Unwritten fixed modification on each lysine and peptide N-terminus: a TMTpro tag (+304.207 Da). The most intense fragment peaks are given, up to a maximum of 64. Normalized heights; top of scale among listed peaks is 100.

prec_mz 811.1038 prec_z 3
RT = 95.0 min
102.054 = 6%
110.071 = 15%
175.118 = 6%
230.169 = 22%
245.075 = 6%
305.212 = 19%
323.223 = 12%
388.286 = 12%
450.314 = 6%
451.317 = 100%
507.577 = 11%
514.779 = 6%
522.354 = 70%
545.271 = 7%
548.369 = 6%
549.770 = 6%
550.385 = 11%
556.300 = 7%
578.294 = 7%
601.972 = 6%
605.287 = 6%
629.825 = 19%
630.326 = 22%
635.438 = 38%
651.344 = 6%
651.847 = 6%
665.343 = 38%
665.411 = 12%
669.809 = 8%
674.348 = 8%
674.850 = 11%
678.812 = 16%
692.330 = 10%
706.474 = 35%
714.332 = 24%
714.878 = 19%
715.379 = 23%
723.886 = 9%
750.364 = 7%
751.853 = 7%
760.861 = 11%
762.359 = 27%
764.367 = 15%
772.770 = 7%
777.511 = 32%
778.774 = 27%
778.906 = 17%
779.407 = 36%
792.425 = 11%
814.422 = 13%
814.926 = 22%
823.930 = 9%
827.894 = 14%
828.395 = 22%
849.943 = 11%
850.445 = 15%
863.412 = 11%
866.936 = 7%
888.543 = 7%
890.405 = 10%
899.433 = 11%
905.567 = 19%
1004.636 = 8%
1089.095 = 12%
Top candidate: FRS(ph)DVHTEAVQAALAK
Probability: 0.75
Peak labels: 451.32 y1+, 522.35 y2+, 635.44 y3+, 706.47 y4+, 777.51 y5+, 905.57 y6+, 1004.64 y7+, 890.41 b4+, 678.81 b8++, 714.33 b9++, 827.89 b11++, 863.41 b12++, 888.54 y6-NH3+, 792.43 b4-H3PO4+, 514.78 b6-H3PO4++, 605.29 b7-H2O++, 629.83 b8-H3PO4++, 669.81 b8-H2O++, 665.34 b9-H3PO4++, 714.88 b10-H3PO4++, 778.91 b11-H3PO4++, 814.42 b12-H3PO4++, 849.94 b13-H3PO4++, 102.05 imm. E, 110.07 imm. H, 305.21 intact tag, 630.33 b8-H3PO4++ isotope, 715.38 b10-H3PO4++ isotope, 814.93 b12-H3PO4++ isotope, 828.40 b11++ isotope, 850.45 b13-H3PO4++ isotope

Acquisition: Sample details: fraction: 5. The peptides result from digestion with trypsin. Fragmentation mode: HCD.